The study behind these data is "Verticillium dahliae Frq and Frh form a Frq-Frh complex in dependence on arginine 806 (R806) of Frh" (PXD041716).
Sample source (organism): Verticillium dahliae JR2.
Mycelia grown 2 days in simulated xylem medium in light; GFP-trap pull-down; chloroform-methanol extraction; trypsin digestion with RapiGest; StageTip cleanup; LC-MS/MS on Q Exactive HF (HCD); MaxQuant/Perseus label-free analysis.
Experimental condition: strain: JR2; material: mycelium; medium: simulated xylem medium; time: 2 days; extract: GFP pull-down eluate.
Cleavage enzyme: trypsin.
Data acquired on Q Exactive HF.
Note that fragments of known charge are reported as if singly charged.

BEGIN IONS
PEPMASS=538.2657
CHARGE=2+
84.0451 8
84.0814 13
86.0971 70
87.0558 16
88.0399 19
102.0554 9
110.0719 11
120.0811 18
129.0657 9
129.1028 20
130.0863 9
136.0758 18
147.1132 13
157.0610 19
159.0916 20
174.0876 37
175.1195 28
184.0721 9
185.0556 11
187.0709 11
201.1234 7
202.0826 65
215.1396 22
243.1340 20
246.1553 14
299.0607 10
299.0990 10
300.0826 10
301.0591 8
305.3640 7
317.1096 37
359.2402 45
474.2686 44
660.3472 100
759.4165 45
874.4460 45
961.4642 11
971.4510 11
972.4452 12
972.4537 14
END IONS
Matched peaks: 175.1195 [y(1)+ +R]; 246.1553 [y(2)+ +A]; 359.2402 [y(3)+ +I]; 474.2686 [y(4)+ +D]; 660.3472 [y(5)+ +W]; 759.4165 [y(6)+ +V]; 874.4460 [y(7)+ +D]; 202.0826 [b(2)+ +NS]; 317.1096 [b(3)+ +D]; 184.0721 [b(2)-H2O+]; 185.0556 [b(2)-NH3+]; 299.0990 [b(3)-H2O+]; 300.0826 [b(3)-NH3+]; 87.0558 [a(1)+]; 174.0876 [a(2)+]; 86.0971 [immonium L/I]; 88.0399 [immonium D]; 159.0916 [immonium W]
Peptide: NSDVWDIAR, probability 90%
Elemental formula: C46H70N14O16; Monoisotopic mass: 1074.5094 Da; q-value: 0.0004